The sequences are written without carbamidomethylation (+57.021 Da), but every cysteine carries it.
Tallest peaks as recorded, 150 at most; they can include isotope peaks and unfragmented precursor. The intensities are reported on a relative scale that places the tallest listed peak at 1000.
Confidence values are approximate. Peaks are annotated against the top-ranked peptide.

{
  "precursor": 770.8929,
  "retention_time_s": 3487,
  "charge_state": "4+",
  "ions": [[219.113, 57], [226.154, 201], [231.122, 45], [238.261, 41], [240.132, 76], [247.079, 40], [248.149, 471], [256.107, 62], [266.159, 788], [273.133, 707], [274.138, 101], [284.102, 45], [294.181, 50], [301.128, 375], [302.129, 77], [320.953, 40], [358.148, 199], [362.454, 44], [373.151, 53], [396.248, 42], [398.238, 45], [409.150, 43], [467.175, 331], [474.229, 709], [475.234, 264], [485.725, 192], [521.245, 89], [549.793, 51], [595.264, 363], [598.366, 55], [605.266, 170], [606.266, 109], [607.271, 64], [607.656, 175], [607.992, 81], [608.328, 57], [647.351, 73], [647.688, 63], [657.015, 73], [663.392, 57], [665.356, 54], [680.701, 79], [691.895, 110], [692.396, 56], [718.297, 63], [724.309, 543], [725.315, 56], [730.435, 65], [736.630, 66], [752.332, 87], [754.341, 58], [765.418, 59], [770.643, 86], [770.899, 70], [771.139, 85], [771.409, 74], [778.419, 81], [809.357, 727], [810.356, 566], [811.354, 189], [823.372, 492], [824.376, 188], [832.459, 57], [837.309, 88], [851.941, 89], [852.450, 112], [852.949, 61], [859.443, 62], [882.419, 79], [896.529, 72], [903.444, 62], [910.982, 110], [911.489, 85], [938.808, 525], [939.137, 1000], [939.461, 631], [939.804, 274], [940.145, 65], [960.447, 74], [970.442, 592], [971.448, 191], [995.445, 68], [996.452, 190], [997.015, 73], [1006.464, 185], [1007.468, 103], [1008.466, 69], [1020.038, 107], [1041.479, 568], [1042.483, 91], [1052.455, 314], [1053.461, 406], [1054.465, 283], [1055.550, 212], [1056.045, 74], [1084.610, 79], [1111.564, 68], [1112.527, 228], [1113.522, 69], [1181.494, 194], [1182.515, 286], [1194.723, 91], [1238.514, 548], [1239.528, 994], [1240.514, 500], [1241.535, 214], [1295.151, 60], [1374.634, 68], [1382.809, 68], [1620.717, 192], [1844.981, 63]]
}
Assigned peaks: [(467.18, "y(3) +CCK"), (595.26, "y(4) +K"), (724.31, "y(5) +E"), (823.37, "y(6) +V"), (970.44, "y(7) +F"), (485.73, "y(7)^2"), (1041.48, "y(8) +A"), (521.25, "y(8)^2"), (1112.53, "y(9) +A"), (1374.63, "y(11) +DF"), (1620.72, "y(13) +MD"), (1295.15, "y(22)^2"), (938.81, "y(24)^3 +PK"), (266.16, "b(2) +HK"), (663.39, "b(6)"), (396.25, "b(7)^2 +K"), (730.44, "b(13)^2"), (910.98, "b(16)^2 +MDD"), (607.66, "b(16)^3"), (1020.04, "b(18)^2 +FA"), (1055.55, "b(19)^2 +A"), (248.15, "b(2)-18"), (770.64, "prec^4"), (398.24, "internal-PKAT"), (607.99, "b(16)^3 M+1"), (608.33, "b(16)^3 M+2"), (725.32, "y(5) M+1"), (770.90, "prec^4 M+1"), (824.38, "y(6) M+1"), (911.49, "b(16)^2 M+1"), (939.14, "y(24)^3 M+1"), (971.45, "y(7) M+1"), (1042.48, "y(8) M+1"), (1056.05, "b(19)^2 M+1"), (1113.52, "y(9) M+1")]
Candidates:
- HKPKATKEQLKAVMDDFAAFVEKCCK at M+1, 0.90
Formula: C135H219N37O39S3; Share of listed intensity explained: 40%; Bonds covered: 14 of 25; Source protein: Albumin (ALB, P02768); Protein positions: 559-584; Stretches of unproven order: H1-K2, P3-K4, A5-T6, E8-V13, M14-D15, C24-K26
Likely interfering peptide: NWGEGWGFMPSDR (2+, m/z 769.83): b(2) 301.13, b(3) 358.15, y(4) 474.23, y(5) 605.27, y(6) 752.33, y(7) 809.36, y(9) 1052.46, y(10) 1181.49, y(11) 1238.51

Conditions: The sample originates from Homo sapiens. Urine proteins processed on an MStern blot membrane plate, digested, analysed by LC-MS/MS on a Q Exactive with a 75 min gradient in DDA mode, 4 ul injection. Sample details: material: urine; method: MStern blot, Q Exactive, 75 min gradient, DDA. The peptides result from digestion with trypsin. Ions fragmented via HCD.